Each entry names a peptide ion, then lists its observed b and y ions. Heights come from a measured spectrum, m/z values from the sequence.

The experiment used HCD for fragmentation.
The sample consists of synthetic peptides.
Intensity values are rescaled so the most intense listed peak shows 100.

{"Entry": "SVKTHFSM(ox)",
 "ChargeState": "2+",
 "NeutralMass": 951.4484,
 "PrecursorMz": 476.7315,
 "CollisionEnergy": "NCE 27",
 "mass_to_charge": [766.355, 700.378, 638.260, 553.309, 537.213, 433.215, 400.154, 394.208, 383.681, 350.692, 253.085, 187.108, 166.053],
 "height": [67, 19, 17, 15, 5, 9, 11, 11, 27, 4, 36, 16, 100],
 "label": ["y6", "b6", "y5", "b5", "y4", "y7^2+", "y3", "b7^2+", "y6^2+", "b6^2+", "y2", "b2", "y1"]}

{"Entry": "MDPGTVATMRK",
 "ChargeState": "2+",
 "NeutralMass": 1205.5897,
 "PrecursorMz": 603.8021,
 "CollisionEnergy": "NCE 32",
 "mass_to_charge": [1075.556, 1060.491, 960.530, 863.477, 806.455, 705.408, 672.302, 606.339, 601.265, 538.282, 535.302, 530.749, 502.197, 480.768, 434.254, 432.242, 403.731, 401.149, 353.207, 344.127, 303.214, 247.075, 147.113],
 "height": [2, 1, 19, 16, 9, 15, 1, 27, 1, 5, 9, 1, 1, 100, 2, 3, 2, 1, 1, 1, 1, 8, 4],
 "label": ["y10", "b10", "y9", "y8", "y7", "y6", "b7", "y5", "b6", "y10^2+", "y4", "b10^2+", "b5", "y9^2+", "y3", "y8^2+", "y7^2+", "b4", "y6^2+", "b3", "y2", "b2", "y1"]}

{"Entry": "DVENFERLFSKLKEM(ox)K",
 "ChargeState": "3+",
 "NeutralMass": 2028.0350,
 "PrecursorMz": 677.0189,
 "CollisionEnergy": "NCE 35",
 "mass_to_charge": [1150.553, 1026.565, 1003.484, 907.977, 890.400, 879.497, 868.454, 843.456, 803.933, 792.465, 786.434, 739.886, 712.900, 664.370, 648.379, 605.257, 551.286, 513.786, 458.188, 445.704, 440.252, 423.191, 396.736, 344.145, 332.689, 294.148, 215.103, 147.113],
 "height": [4, 2, 6, 50, 8, 9, 8, 26, 8, 6, 16, 3, 8, 17, 7, 2, 21, 2, 3, 10, 7, 19, 6, 17, 2, 38, 100, 36],
 "label": ["b9", "y8", "b8", "y14^2+", "b7", "y7", "b14^2+", "y13^2+", "b13^2+", "y6", "y12^2+", "b12^2+", "y11^2+", "y5", "y10^2+", "b5", "y4", "y8^2+", "b4", "b7^2+", "y7^2+", "y3", "y6^2+", "b3", "y5^2+", "y2", "b2", "y1"]}

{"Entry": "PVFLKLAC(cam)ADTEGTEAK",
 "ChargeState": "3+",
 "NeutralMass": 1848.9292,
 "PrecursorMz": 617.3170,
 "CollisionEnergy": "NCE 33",
 "mass_to_charge": [1265.568, 1152.484, 1081.447, 921.416, 876.945, 850.379, 827.411, 753.877, 735.352, 697.335, 673.345, 634.304, 558.299, 505.262, 457.281, 385.252, 347.193, 344.197, 218.150, 197.128, 147.113],
 "height": [44, 40, 39, 39, 38, 36, 65, 32, 46, 44, 13, 31, 14, 35, 11, 11, 14, 27, 47, 100, 64],
 "label": ["y12", "y11", "y10", "y9", "y16^2+", "y8", "y15^2+", "y14^2+", "y7", "y13^2+", "b12^2+", "y6", "b10^2+", "y5", "b4", "b7^2+", "y3", "b3", "y2", "b2", "y1"]}

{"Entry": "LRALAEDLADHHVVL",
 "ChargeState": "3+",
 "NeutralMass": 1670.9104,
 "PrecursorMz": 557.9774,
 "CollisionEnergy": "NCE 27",
 "mass_to_charge": [1205.627, 1068.568, 1018.532, 903.505, 882.504, 790.421, 779.920, 770.915, 769.420, 721.381, 719.383, 671.847, 654.393, 604.357, 603.317, 525.351, 509.769, 467.298, 454.314, 452.256, 441.756, 395.714, 385.214, 302.682, 231.170, 132.102],
 "height": [6, 5, 2, 1, 6, 8, 1, 16, 31, 70, 5, 100, 5, 2, 8, 6, 2, 2, 2, 5, 3, 2, 6, 1, 18, 12],
 "label": ["b11", "b10", "y9", "y8", "b8", "y7", "y14^2+", "b14^2+", "b7", "b13^2+", "y6", "b12^2+", "b6", "y5", "b11^2+", "b5", "y9^2+", "y4", "b4", "y8^2+", "b8^2+", "y7^2+", "b7^2+", "y5^2+", "y2", "y1"]}

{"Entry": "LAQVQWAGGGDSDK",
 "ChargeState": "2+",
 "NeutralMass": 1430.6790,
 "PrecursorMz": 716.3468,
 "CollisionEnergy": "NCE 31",
 "mass_to_charge": [1119.506, 1020.438, 892.380, 706.300, 635.263, 624.286, 578.242, 540.314, 412.255, 349.172, 313.187, 185.128, 147.113],
 "height": [45, 54, 100, 87, 81, 7, 15, 7, 19, 13, 96, 30, 17],
 "label": ["y11", "y10", "y9", "y8", "y7", "y12^2+", "y6", "b5", "b4", "y3", "b3", "b2", "y1"]}

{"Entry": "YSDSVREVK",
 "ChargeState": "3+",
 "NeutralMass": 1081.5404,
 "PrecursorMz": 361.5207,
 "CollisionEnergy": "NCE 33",
 "mass_to_charge": [837.374, 832.452, 717.425, 708.331, 630.393, 531.325, 460.246, 416.730, 375.224, 359.216, 315.700, 266.166, 251.103, 246.181, 147.113],
 "height": [1, 20, 74, 1, 22, 24, 59, 33, 5, 65, 6, 3, 5, 66, 100],
 "label": ["b7", "y7", "y6", "b6", "y5", "y4", "y8^2+", "y7^2+", "y3", "y6^2+", "y5^2+", "y4^2+", "b2", "y2", "y1"]}

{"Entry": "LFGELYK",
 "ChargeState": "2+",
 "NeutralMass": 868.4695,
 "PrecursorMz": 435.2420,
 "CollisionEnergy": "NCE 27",
 "mass_to_charge": [756.393, 609.324, 552.303, 447.224, 423.260, 378.700, 318.181, 310.176, 261.160, 147.113],
 "height": [72, 100, 2, 4, 9, 3, 1, 20, 11, 5],
 "label": ["y6", "y5", "y4", "b4", "y3", "y6^2+", "b3", "y2", "b2", "y1"]}

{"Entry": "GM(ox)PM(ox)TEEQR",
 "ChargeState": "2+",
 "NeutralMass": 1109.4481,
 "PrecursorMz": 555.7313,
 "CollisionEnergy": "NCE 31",
 "mass_to_charge": [906.399, 809.346, 662.310, 561.263, 527.221, 453.703, 432.220, 303.178, 302.117, 205.064, 175.119],
 "height": [44, 5, 14, 2, 2, 100, 2, 5, 1, 11, 4],
 "label": ["y7", "y6", "y5", "y4", "y8^2+", "y7^2+", "y3", "y2", "b3", "b2", "y1"]}